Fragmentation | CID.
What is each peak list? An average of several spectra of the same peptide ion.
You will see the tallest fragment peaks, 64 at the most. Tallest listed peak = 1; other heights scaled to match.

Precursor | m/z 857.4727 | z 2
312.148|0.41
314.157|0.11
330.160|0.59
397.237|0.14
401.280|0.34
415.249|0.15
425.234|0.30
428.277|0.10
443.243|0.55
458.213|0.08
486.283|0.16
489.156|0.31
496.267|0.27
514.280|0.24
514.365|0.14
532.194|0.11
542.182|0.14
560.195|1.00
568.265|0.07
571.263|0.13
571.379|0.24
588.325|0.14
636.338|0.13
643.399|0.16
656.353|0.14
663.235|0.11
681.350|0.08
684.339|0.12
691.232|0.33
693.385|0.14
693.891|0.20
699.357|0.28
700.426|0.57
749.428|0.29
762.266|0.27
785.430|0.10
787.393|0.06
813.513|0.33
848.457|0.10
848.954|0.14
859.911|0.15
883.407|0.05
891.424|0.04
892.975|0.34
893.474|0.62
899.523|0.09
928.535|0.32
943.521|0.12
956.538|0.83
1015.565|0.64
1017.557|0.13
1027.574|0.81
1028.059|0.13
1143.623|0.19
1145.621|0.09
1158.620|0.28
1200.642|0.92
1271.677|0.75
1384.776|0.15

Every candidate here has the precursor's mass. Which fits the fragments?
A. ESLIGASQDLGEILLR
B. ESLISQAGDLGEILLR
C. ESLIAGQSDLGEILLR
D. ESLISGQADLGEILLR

C, sequence ESLIAGQSDLGEILLR. The counts of b and y ions that match are 13 for A, 12 for B, 17 for C and 12 for D.

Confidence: very strong, 99%
Matched peaks: 312.148 b3-H2O, 330.160 b3, 401.280 y3, 415.249 a4, 425.234 b4-H2O, 443.243 b4, 486.283 a5, 496.267 b5-H2O, 514.280 b5, 514.365 y4, 636.338 y12(2+), 643.399 y5, 681.350 b7-H2O, 699.357 b7, 700.426 y6, 749.428 y14(2+), 813.513 y7, 848.457 p-H2O(2+), 848.954 p-NH3(2+), 883.407 b9-H2O, 928.535 y8, 1015.565 y9, 1143.623 y10, 1200.642 y11, 1271.677 y12, 1384.776 y13